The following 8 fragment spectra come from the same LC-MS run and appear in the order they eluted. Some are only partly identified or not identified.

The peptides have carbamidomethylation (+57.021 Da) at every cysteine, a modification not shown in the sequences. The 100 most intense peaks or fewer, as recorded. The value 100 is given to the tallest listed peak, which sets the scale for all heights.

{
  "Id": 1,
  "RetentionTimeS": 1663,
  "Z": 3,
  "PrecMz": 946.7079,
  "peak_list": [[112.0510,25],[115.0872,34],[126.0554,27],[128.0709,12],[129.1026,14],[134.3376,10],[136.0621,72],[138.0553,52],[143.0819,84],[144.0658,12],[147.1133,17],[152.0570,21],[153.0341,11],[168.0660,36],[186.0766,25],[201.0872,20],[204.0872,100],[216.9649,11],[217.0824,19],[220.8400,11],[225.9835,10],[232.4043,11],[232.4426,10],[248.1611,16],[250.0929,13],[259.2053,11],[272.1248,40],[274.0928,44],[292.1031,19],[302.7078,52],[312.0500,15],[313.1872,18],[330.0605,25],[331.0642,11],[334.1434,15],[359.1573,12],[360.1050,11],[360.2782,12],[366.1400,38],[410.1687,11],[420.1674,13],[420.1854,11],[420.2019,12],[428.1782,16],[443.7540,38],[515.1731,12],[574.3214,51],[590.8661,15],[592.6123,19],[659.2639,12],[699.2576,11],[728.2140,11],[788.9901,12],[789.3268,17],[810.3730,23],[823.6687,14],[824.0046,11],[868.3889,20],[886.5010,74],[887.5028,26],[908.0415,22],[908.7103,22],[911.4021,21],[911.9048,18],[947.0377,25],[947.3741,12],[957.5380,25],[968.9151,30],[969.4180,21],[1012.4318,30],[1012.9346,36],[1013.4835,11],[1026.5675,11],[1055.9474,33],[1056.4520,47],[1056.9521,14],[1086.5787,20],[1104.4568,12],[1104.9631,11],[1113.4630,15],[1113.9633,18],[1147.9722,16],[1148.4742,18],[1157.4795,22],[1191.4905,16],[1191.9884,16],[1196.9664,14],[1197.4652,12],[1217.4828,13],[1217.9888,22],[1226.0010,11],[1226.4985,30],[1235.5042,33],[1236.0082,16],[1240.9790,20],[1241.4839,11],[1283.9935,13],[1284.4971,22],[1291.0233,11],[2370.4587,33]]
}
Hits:
* AAESSS[+79.9663]DSSDSDSSEDDEAPSKPAGTTK (prob. 80%)
* AAESS[+79.9663]SDSSDSDSSEDDEAPSKPAGTTK (prob. 15%)
Measured neutral mass: 2837.102 Da
Fragment assignments under the best match:
a2	115.0872
y1-18	129.1026
b2	143.0819
y1	147.1133
y2	248.1611
b3	272.1248
int PSK	313.1872
b4	359.1573
int EDD	360.1050
b5-18	428.1782
y9^2+	443.7540
y6	574.3214
b7	728.2140
y16^2+	810.3730
y9	886.5010
y9 M+1	887.5028
y18^2+	911.4021
y18^2+ M+1	911.9048
y10	957.5380
y19^2+	968.9151
y19^2+ M+1	969.4180
y20^2+	1012.4318
y20^2+ M+1	1012.9346
y21^2+	1055.9474
y21^2+ M+1	1056.4520
y21^2+ M+2	1056.9521
y11	1086.5787
y22-18^2+	1104.4568
y22-18^2+ M+1	1104.9631
y22^2+	1113.4630
y22^2+ M+1	1113.9633
y23-98^2+	1147.9722
y23-98^2+ M+1	1148.4742
y24-98^2+	1191.4905
y24-98^2+ M+1	1191.9884
y23^2+	1196.9664
y23^2+ M+1	1197.4652
y25^2+	1283.9935
y25^2+ M+1	1284.4971

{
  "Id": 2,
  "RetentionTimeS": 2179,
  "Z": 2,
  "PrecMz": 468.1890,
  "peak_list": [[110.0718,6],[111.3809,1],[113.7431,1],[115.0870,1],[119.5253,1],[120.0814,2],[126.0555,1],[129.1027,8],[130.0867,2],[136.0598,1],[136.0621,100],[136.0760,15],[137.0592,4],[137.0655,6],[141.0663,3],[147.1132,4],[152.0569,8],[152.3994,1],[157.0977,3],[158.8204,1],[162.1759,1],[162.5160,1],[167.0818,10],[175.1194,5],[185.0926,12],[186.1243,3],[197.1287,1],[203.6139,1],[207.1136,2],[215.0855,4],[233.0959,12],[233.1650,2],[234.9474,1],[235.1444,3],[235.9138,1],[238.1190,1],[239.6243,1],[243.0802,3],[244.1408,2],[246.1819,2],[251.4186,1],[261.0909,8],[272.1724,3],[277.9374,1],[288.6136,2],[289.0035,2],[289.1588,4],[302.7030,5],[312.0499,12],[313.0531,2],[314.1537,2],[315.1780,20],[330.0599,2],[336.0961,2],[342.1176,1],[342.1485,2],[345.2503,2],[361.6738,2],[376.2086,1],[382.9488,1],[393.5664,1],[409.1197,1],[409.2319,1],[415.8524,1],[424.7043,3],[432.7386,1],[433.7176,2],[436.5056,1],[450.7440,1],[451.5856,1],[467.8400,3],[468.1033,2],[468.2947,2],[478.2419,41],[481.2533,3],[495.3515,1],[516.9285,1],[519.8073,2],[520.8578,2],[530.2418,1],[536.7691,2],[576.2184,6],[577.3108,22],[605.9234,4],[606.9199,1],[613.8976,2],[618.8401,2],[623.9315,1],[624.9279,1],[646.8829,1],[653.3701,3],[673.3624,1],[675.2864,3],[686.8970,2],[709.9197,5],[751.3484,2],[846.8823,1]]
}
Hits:
* EMVYAS[+79.9663]R (prob. 98%)
Measured neutral mass: 934.363 Da
Fragment assignments:
Y immonium	136.0760
y1	175.1194
a2	233.0959
y4-98^2+	239.6243
b2-18	243.0802
y2-98	244.1408
b2	261.0909
y4^2+	288.6136
y5-98^2+	289.1588
y3-98	315.1780
y2	342.1176
b3-18	342.1485
y4-98	478.2419
y4	576.2184
y5-98	577.3108
y5	675.2864

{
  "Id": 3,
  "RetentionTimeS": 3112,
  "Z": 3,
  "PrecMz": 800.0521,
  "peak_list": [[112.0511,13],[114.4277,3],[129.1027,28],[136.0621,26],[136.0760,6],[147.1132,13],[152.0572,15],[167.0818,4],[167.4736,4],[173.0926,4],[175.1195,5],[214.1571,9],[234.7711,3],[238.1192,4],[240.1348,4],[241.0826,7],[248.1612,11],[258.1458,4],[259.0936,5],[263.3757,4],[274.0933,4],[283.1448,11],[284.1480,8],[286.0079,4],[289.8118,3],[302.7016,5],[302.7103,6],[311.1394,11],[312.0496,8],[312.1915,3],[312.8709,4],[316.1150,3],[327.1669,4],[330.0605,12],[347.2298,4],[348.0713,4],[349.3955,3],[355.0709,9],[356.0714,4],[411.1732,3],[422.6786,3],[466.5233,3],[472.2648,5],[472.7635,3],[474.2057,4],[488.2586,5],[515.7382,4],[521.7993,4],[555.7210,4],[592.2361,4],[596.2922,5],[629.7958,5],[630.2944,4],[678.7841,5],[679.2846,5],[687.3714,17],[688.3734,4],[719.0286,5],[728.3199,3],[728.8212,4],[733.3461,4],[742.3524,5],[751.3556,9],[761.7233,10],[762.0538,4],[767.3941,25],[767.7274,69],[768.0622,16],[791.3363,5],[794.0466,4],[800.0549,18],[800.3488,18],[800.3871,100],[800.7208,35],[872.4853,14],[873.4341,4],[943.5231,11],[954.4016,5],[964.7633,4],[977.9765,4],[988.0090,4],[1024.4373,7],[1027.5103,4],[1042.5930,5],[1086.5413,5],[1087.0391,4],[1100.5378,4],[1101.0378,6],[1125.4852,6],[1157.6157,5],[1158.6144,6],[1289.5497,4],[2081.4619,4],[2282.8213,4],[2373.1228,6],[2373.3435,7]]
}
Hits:
* KES[+79.9663]KEEETSIDVAGKPNEVTK (prob. 50%)
* KESKEEETS[+79.9663]IDVAGKPNEVTK (prob. 35%)
* KESKEEET[+79.9663]SIDVAGKPNEVTK (prob. 15%)
Measured neutral mass: 2397.134 Da
Fragment assignments under the best match:
y1-18	129.1027
y1	147.1132
b2-18	240.1348
y2	248.1612
b2	258.1458
b3-98	327.1669
y3	347.2298
y9^2+	472.2648
y9^2+ M+1	472.7635
b9-98^2+	515.7382
y10^2+	521.7993
b9-18^2+	555.7210
b11-98^2+	629.7958
b11-98^2+ M+1	630.2944
b11^2+	678.7841
b11^2+ M+1	679.2846
y6	687.3714
y6 M+1	688.3734
b12^2+	728.3199
b12^2+ M+1	728.8212
prec-98^3+	767.3941
prec-18^3+	794.0466
prec^3+	800.0549
y8	872.4853
y9	943.5231
y10	1042.5930
y20-98^2+	1086.5413
y20-98^2+ M+1	1087.0391
y11	1157.6157
y11 M+1	1158.6144

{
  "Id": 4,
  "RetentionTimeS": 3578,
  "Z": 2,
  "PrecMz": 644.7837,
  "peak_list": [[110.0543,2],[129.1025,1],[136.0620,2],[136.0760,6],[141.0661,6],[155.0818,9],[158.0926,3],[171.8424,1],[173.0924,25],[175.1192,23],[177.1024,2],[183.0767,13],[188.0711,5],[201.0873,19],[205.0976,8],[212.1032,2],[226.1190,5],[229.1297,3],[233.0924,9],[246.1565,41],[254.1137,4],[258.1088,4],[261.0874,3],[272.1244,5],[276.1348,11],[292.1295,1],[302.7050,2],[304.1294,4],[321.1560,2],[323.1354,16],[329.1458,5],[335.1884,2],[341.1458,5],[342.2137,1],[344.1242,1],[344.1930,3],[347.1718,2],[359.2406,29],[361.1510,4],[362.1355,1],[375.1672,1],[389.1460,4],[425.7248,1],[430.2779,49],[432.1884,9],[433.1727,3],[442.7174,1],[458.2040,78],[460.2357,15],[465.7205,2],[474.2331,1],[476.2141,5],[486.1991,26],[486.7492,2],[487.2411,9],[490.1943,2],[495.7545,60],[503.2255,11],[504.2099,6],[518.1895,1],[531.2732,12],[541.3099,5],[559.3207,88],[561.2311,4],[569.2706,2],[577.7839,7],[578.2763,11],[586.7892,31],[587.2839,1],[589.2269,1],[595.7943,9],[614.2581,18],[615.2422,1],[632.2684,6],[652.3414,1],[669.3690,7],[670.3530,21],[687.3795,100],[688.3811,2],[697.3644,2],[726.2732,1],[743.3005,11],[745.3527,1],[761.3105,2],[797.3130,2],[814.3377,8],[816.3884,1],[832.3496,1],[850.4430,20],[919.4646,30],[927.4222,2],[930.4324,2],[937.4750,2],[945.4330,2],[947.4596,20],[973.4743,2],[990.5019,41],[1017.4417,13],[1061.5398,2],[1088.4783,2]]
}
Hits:
* EAAS[+79.9663]YQEALAR (prob. 99%)
Measured neutral mass: 1287.553 Da
Fragment assignments:
Y immonium	136.0760
y1-17	158.0926
a2	173.0924
y1	175.1192
b2-18	183.0767
b2	201.0873
y2-17	229.1297
y2	246.1565
b3-18	254.1137
int QE	258.1088
b3	272.1244
int YQ	292.1295
int QEA	329.1458
y6-18^2+	335.1884
b4-98	341.1458
y3-17	342.2137
y6^2+	344.1930
y3	359.2406
y7^2+	425.7248
y4	430.2779
y8-98^2+	460.2357
y9-98^2+	495.7545
b5-98	504.2099
y10-98^2+	531.2732
y5-18	541.3099
y5	559.3207
prec-98^2+	595.7943
b6-98	632.2684
y6-18	669.3690
y6-17	670.3530
y6	687.3795
y6 M+1	688.3811
b7-98	761.3105
b8-98	832.3496
y7	850.4430
y8-98	919.4646
b9-98	945.4330
y9-98	990.5019
y8	1017.4417
y10-98	1061.5398
y9	1088.4783

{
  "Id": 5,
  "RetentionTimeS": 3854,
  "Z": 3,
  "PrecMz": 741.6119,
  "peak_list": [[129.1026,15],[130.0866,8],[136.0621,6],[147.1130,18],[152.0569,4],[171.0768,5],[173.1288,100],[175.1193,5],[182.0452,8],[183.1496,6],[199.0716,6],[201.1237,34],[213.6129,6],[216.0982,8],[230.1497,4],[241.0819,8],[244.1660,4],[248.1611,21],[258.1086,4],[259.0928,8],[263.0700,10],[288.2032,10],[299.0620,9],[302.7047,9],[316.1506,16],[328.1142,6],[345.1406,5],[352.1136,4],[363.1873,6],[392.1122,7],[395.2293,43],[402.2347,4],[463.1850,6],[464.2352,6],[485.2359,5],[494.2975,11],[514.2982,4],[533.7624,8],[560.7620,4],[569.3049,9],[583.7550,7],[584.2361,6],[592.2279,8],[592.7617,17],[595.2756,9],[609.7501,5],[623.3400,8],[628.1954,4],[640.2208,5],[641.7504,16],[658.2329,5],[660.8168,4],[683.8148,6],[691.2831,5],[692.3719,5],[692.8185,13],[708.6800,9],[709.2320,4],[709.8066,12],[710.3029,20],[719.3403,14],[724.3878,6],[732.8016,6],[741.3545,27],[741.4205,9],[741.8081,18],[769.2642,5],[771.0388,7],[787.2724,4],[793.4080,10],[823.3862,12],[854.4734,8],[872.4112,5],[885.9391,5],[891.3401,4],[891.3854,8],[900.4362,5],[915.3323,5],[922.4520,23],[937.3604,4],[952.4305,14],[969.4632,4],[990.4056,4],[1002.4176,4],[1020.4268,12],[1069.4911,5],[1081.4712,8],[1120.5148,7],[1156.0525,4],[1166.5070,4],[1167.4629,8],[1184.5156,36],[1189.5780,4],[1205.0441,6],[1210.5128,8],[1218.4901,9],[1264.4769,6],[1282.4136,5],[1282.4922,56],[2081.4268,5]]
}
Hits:
* ES[+79.9663]ESDQEQEEEIDMTSEK (prob. 50%)
* ESES[+79.9663]DQEQEEEIDMTSEK (prob. 35%)
Measured neutral mass: 2221.814 Da
Fragment assignments under the best match:
y1-18	129.1026
y1-17	130.0866
y1	147.1130
b2-98	199.0716
b3-98	328.1142
y3	363.1873
y4	464.2352
y5	595.2756
b6-98	658.2329
y6	710.3029
b7-98	787.2724
y7	823.3862
b8-98	915.3323
y8	952.4305
y9	1081.4712
y10	1210.5128

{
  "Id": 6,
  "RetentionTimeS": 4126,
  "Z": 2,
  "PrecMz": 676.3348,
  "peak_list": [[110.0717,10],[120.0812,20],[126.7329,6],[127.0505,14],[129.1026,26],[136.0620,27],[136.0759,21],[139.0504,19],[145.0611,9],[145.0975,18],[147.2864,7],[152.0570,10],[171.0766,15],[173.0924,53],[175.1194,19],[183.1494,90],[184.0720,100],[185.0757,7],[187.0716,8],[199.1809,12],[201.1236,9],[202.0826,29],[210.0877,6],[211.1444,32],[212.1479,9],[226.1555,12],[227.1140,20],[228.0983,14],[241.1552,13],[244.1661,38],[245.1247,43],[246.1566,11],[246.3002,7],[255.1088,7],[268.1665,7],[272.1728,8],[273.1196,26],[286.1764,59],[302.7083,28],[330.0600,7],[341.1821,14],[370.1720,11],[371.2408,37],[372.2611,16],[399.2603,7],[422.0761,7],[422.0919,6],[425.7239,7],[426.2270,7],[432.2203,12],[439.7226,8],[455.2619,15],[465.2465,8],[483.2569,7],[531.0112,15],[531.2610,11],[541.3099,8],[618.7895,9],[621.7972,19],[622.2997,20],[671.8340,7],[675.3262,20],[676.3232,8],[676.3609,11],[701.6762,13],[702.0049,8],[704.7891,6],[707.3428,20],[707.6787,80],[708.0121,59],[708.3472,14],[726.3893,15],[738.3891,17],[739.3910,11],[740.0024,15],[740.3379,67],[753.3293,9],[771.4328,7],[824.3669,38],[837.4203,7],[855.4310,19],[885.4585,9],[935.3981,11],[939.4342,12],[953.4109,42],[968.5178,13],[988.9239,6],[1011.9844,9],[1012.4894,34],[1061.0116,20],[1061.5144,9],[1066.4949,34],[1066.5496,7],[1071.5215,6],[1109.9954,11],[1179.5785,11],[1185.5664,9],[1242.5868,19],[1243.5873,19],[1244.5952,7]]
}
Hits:
* TALLEANST[+79.9663]PVR (prob. 55%)
* TALLEANS[+79.9663]TPVR (prob. 40%)
Measured neutral mass: 1350.655 Da
Fragment assignments under the best match:
a2	145.0975
b2	173.0924
y1	175.1194
int ANS-18	255.1088
b3-18	268.1665
int ANS	273.1196
b3	286.1764
y3	371.2408
b4	399.2603
y5-98	541.3099
y7-98	726.3893
y6	753.3293
y7	824.3669
y8-98	855.4310
y8-18	935.3981
y8	953.4109
y9-98	968.5178
y9	1066.4949
y10	1179.5785

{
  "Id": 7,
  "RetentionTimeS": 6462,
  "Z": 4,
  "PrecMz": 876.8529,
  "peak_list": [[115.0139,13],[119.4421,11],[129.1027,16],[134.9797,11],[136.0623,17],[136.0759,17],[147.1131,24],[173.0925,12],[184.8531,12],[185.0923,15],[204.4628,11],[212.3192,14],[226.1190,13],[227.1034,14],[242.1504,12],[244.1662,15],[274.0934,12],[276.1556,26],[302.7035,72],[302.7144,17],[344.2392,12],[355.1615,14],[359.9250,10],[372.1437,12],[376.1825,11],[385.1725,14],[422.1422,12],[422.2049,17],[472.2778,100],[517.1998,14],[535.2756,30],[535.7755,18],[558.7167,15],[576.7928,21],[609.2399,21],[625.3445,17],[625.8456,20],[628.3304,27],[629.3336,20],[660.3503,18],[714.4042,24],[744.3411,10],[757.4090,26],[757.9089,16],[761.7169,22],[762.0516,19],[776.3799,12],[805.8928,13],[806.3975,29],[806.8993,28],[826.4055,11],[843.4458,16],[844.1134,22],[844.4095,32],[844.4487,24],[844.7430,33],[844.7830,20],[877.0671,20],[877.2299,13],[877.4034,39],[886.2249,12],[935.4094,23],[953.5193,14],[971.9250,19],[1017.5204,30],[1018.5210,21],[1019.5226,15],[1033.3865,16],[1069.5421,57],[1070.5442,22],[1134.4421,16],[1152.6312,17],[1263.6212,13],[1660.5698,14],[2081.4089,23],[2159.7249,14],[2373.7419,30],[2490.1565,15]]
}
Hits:
* GPAES[+79.9663]PDEGITTTEGEGECEQT[+79.9663]PEELEPVEK (prob. 70%)
* GPAES[+79.9663]PDEGIT[+79.9663]TTEGEGECEQTPEELEPVEK (prob. 10%)
* GPAES[+79.9663]PDEGITT[+79.9663]TEGEGECEQTPEELEPVEK (prob. 5%)
Measured neutral mass: 3503.382 Da
Fragment assignments under the best match:
y1-18	129.1027
y1	147.1131
b3	226.1190
y2	276.1556
b4	355.1615
y4	472.2778
y9^2+	535.2756
y9^2+ M+1	535.7755
y10-98^2+	576.7928
y6	714.4042
y7	843.4458
b10-98	935.4094
b10	1033.3865
y9	1069.5421
y9 M+1	1070.5442
b11	1134.4421

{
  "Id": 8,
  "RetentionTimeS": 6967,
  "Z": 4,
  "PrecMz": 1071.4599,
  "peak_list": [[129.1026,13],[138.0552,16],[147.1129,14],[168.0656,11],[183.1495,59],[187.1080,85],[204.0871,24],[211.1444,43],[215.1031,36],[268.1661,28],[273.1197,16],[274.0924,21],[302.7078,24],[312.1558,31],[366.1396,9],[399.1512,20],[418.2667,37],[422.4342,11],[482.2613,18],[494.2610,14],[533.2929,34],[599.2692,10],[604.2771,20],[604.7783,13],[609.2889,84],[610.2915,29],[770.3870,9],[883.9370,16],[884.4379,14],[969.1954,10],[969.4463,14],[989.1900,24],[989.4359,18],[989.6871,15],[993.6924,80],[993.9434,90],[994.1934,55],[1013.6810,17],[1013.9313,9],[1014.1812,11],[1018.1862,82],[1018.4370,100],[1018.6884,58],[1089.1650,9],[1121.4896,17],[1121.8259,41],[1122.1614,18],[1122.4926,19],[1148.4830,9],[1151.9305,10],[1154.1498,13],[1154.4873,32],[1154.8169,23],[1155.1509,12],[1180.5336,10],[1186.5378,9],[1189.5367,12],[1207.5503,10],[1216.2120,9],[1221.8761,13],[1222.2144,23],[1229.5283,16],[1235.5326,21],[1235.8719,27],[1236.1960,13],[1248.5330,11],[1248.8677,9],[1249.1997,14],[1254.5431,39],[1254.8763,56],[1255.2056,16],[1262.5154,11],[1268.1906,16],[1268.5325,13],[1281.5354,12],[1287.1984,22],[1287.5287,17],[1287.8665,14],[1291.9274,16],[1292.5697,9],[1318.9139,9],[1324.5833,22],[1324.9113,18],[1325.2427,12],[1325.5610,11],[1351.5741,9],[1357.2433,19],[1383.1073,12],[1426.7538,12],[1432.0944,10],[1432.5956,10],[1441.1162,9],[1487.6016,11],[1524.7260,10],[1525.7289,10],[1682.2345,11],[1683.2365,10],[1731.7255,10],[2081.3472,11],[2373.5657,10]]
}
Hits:
* DVPLGPEDPKEEDGS[+79.9663]FDYSDEDNKPLQGSQTS[+79.9663]LDGTIK (prob. 45%)
* DVPLGPEDPKEEDGS[+79.9663]FDYSDEDNKPLQGSQT[+79.9663]SLDGTIK (prob. 30%)
Measured neutral mass: 4281.810 Da
Fragment assignments under the best match:
y1-18	129.1026
y1	147.1129
a2	187.1080
b2	215.1031
int PLG	268.1661
int QGS	273.1197
b3	312.1558
int GPED	399.1512
y4	418.2667
b5	482.2613
int PLGPE	494.2610
y5	533.2929
int PKEED	599.2692
int PLGPED	609.2889
int PLGPED M+1	610.2915
y16^2+	883.9370
y16^2+ M+1	884.4379
y30^3+	1154.1498
y30^3+ M+1	1154.4873
y30^3+ M+2	1154.8169
y30^3+ M+3	1155.1509
y11	1186.5378
y14-98	1426.7538
y14	1524.7260
y14 M+1	1525.7289

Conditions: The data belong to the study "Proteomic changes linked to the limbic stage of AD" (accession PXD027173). This sample is of Homo sapiens origin. Recorded for this sample: material: brain tissue, hippocampal formation; clinical group: Alzheimer's disease (Braak stage III-IV); extract: Fe(III)-IMAC phosphopeptide enrichment. The digestion used trypsin. Instrument = Q Exactive HF; fragmentation = HCD.